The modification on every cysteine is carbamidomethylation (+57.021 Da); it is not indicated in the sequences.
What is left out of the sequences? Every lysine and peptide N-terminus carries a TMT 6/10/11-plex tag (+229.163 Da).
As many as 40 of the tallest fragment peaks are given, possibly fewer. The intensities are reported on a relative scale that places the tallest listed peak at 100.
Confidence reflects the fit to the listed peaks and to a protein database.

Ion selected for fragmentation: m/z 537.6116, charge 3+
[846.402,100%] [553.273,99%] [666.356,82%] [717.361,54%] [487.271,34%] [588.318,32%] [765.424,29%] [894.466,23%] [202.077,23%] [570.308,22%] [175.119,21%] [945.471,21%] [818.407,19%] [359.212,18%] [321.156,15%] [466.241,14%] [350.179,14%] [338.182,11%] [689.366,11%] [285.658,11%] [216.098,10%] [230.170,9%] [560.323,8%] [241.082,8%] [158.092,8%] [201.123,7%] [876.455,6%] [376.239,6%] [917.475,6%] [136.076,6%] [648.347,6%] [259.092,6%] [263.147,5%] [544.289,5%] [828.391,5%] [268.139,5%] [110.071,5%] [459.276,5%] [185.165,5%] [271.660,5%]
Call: EQTEEVLSQYR (confident, 99%)
Molecular formula: C66[13C]4H112N17[15N]O25
Error: -1.3 ppm
Intensity explained: 89%
Protein match: Alpha/beta hydrolase (EU348_01285, A0A411DHV4)
Position in protein: 131-141
Fragment matches: 175.119 (y1), 338.182 (y2), 466.241 (y3), 553.273 (y4), 666.356 (y5), 765.424 (y6), 894.466 (y7), 359.212 (b1), 487.271 (b2), 588.318 (b3), 717.361 (b4), 846.402 (b5), 945.471 (b6), 158.092 (y1-NH3), 321.156 (y2-NH3), 648.347 (y5-H2O), 876.455 (y7-H2O), 570.308 (b3-H2O), 828.391 (b5-H2O), 459.276 (a2), 560.323 (a3), 689.366 (a4), 818.407 (a5), 917.475 (a6), 201.123 (internal-LS), 216.098 (internal-SQ), 241.082 (internal-EE-H2O), 259.092 (internal-EE), 136.076 (imm. Y), 230.170 (whole tag)

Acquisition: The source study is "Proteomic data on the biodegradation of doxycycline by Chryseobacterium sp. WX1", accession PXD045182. The biological material was derived from Chryseobacterium sp. P567. Experimental condition: strain: WX1; material: cells; time: 24 h; medium: doxycycline degradation medium. Cleaved with trypsin. Acquisition: HCD on Orbitrap Exploris 480.